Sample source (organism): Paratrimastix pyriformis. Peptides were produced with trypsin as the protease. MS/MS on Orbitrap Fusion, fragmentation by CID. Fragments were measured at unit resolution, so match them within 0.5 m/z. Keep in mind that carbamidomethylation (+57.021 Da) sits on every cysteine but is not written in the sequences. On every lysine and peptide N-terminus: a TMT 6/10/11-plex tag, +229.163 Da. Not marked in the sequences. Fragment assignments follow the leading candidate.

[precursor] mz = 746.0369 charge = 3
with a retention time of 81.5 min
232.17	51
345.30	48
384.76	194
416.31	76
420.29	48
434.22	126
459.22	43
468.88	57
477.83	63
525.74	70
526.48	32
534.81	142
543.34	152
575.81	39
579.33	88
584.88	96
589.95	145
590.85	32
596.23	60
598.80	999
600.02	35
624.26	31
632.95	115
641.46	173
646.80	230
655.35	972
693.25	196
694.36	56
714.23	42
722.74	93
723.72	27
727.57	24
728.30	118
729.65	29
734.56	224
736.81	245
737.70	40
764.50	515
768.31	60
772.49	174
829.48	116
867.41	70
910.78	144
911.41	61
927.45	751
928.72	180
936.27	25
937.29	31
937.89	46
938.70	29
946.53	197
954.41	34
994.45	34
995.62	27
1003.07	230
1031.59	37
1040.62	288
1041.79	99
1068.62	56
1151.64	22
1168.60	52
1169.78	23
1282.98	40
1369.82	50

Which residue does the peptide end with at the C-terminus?
Arginine (R)

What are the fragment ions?
y2 +GR = 232.17; y3 +I = 345.30; y4 +A = 416.31; y5 +Y = 579.33; y6 +N = 693.25; y7 +A = 764.50; y8 +Y = 927.45; y9 +L = 1040.62; y10 +Q = 1168.60; y10^2 = 584.88; y12 +SN = 1369.82; b2 +ND = 459.22; b3 +H = 596.23; b5 +GD = 768.31; b5^2 = 384.76; b6 +V = 867.41; b6^2 = 434.22; b7 +S = 954.41; b7^2 = 477.83; b8 +N = 1068.62; b8^2 = 534.81; b9^2 +Q = 598.80; b10^2 +L = 655.35; b11^2 +Y = 736.81; b12^2 +A = 772.49; b13^2 +N = 829.48; b14^2 +Y = 910.78; b15^2 +A = 946.53; b16^2 +I = 1003.07; b17^2 +G = 1031.59; y10-17 = 1151.64; b9-18^2 = 589.95; b10-17^2 or b10-18^2 = 646.80; b11-18^2 or b11-17^2 = 728.30; y6 iso1 = 694.36; y9 iso1 = 1041.79; y10 iso1 = 1169.78

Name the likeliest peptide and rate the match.
NDHGDVSNQLYANYAIGR (99%)

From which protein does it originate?
Vacuolar proton pump subunit B (PAPYR_10012, A0ABQ8U8N5), residues 370 to 387.

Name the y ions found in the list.
y2, y3, y4, y5, y6, y7, y8, y9, y10 and y12.

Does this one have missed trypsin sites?
None.

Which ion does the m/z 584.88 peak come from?
At m/z 584.88 the ion is y10^2, which denotes the last 10 residues (QLYANYAIGR), charge 2+.